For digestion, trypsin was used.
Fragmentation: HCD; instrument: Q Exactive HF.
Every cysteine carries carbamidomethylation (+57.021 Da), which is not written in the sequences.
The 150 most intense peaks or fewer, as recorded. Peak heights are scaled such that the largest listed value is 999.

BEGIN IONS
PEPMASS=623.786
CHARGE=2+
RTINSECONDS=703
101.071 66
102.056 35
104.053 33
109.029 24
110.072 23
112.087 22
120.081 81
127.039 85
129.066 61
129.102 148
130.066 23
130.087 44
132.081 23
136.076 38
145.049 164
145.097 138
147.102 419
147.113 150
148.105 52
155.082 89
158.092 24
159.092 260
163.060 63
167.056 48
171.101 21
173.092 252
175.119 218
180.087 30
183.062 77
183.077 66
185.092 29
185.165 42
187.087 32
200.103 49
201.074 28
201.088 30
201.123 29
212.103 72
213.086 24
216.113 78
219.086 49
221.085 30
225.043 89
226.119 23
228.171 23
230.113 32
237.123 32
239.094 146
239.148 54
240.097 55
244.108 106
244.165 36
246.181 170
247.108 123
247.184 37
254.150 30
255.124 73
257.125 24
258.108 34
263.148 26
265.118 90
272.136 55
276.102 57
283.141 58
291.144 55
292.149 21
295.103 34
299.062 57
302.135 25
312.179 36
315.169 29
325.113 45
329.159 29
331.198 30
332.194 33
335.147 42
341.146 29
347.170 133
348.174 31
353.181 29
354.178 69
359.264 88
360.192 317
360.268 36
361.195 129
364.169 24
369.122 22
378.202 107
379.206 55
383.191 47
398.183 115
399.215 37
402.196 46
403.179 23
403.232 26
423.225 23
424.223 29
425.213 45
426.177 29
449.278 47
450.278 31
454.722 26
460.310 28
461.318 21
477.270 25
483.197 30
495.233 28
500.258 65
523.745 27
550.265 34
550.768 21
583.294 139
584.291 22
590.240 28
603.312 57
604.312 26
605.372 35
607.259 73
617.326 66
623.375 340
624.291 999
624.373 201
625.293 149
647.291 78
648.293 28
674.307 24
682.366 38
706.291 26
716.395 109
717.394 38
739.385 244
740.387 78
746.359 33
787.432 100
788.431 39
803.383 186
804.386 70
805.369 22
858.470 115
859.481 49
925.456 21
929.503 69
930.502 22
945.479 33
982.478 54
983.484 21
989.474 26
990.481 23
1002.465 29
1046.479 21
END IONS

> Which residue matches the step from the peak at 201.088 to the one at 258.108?
The spacing comes out at 57.020. That corresponds to glycine (G), residue mass 57.021.

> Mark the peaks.
175.119  y1
312.179  y2
399.215  y3
500.258  y4
647.291  y5
746.359  y6
803.383  y7
402.196  y7(2+)
989.474  y8
495.233  y8(2+)
1046.479  y9
523.745  y9(2+)
201.088  b2
258.108  b3
158.092  y1-17
583.294  y5-64
682.366  y6-64
739.385  y7-64
550.265  y10-18(2+)
183.077  b2-18
426.177  b4-18
483.197  b5-18
102.056  a1
173.092  a2
230.113  a3
104.053  immonium M
110.072  immonium H
112.087  immonium R-17
159.092  immonium W
550.768  y10-18(2+) isotope
648.293  y5 isotope
740.387  y7-64 isotope
804.386  y7 isotope
990.481  y8 isotope

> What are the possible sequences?
  EAGWGVM[Oxidation]TSHR | 0.99

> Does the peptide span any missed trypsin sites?
None were missed.

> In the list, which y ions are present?
y1, y2, y3, y4, y5, y6, y7, y8 and y9.

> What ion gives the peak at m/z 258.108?
That peak, m/z 258.108, is b3: the first 3 residues (EAG), charge 1+.